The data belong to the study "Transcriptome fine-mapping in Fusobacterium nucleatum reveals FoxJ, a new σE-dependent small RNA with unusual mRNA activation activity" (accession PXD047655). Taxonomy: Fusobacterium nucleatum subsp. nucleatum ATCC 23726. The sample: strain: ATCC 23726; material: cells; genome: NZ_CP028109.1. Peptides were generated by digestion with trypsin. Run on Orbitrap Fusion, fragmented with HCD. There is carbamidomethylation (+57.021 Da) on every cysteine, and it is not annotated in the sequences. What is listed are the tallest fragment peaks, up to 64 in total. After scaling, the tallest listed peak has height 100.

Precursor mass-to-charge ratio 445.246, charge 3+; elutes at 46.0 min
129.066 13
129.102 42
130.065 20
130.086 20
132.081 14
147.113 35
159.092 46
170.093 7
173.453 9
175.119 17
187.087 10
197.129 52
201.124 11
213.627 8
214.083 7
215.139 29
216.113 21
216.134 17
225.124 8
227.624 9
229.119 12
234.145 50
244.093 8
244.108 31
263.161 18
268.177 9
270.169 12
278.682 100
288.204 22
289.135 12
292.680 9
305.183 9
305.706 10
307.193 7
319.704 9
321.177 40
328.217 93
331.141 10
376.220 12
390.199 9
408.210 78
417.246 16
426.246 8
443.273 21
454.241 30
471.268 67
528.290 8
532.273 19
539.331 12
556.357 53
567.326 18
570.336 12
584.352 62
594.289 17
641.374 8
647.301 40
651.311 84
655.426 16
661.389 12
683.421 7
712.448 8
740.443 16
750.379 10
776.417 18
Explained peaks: 147.113 = y1 +K, 234.145 = y2 +S, 321.177 = y3 +S, 408.210 = y4 +S, 594.289 = y5 +W, 651.311 = y6 +G, 750.379 = y7 +V, 471.268 = b4, 584.352 = b5 +L, 292.680 = b5++, 683.421 = b6 +V, 740.443 = b7 +G, 129.102 = y1-H2O, 130.086 = y1-NH3, 216.134 = y2-H2O, 390.199 = y4-H2O, 289.135 = y5-NH3++, 268.177 = b2-NH3, 454.241 = b4-NH3, 227.624 = b4-NH3++, 567.326 = b5-NH3, 443.273 = a4, 556.357 = a5, 655.426 = a6, 712.448 = a7, 216.113 = internal GW-CO, 244.108 = internal GW, 331.141 = internal GWS, 159.092 = Imm-W
Putative peptide: KRGELVGWSSSK
Estimated probability: 99%
Elemental formula: C58H96N18O18
Monoisotopic mass: 1332.7150 Da
Matched intensity: 56%
Cleavages seen: 8 of 11
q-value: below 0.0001
Organism: Fusobacterium nucleatum
Measured neutral mass: 1332.716 Da
Order taken from the database: K1-E4